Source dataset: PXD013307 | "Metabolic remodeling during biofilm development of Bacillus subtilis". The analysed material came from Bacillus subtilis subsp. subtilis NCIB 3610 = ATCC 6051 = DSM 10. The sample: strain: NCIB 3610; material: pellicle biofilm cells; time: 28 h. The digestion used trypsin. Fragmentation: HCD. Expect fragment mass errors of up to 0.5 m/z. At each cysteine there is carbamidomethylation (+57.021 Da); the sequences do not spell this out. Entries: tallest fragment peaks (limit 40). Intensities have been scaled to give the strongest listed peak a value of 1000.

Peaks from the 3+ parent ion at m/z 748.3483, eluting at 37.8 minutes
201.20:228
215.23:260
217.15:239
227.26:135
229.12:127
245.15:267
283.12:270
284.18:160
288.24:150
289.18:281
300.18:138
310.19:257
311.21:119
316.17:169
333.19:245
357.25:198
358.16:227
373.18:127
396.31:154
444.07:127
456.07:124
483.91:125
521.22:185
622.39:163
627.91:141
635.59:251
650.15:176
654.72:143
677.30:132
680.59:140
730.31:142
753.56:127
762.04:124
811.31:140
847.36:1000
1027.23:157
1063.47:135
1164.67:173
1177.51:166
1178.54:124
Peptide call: SVCQFDESLEENEYRPLK
Certainty: 0.60
Next best: something else, probability 0.40
Precursor neutral mass: 2242.023 Da
Annotation: 357.25 (y3), 622.39 (b5), 811.31 (y13^2+), 1177.51 (y9), 1178.54 (y9 isotope)